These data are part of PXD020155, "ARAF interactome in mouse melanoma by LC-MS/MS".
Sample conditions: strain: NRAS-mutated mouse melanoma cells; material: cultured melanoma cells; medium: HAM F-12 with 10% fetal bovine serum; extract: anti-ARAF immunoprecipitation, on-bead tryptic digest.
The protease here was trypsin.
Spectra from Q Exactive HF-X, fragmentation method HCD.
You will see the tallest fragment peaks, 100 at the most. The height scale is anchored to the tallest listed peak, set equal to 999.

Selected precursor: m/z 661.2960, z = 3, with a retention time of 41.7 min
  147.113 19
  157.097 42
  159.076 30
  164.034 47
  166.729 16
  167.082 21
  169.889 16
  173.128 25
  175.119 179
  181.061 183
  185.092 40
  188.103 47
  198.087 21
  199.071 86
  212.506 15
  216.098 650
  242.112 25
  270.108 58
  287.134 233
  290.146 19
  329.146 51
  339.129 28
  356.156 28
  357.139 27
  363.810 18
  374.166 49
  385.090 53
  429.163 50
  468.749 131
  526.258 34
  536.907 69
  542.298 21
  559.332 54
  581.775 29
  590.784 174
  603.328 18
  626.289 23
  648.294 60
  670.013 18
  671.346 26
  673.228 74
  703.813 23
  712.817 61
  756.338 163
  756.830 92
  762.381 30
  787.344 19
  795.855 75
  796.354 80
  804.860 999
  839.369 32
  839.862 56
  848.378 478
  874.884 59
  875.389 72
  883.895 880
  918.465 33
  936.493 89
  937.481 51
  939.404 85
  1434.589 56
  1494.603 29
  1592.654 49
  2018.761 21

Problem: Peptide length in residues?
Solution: 17 residues.

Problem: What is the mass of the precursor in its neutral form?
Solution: 1980.866 Da, where the mass equals 3 times (m/z − 1.00728).

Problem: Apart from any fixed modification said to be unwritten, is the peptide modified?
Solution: No reportable modification.

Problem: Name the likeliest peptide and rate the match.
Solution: SQASPSEDEDTFELRDR
Match confidence: 99%

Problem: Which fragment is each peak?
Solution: y1+ (175.119), y2+ (290.146), y4+ (559.332), y7+ (936.493), y7++ (468.749), y8++ (526.258), y9++ (590.784), y10++ (648.294), y11++ (712.817), y12++ (756.338), y13++ (804.860), y14++ (848.378), y15++ (883.895), b2+ (216.098), b3+ (287.134), b4+ (374.166), y5-NH3+ (671.346), y9-H2O++ (581.775), y11-H2O++ (703.813), y13-H2O++ (795.855), y13-NH3++ (796.354), y14-H2O++ (839.369), y14-NH3++ (839.862), y15-H2O++ (874.884), y15-NH3++ (875.389), y16-NH3++ (939.404), b2-H2O+ (198.087), b2-NH3+ (199.071), b3-NH3+ (270.108), b4-H2O+ (356.156), b4-NH3+ (357.139), a2+ (188.103), int(SP-CO) (157.097), int(AS) (159.076), int(SP-H2O) (167.082), int(SP) (185.092), int(PSED) (429.163), int(PSEDED) (673.228)

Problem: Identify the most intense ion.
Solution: For m/z 804.860, the assignment is y13++: the last 13 residues (PSEDEDTFELRDR), charge 2+.

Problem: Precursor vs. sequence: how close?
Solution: Against the calculated m/z of 661.2960, the error is 0.0 ppm.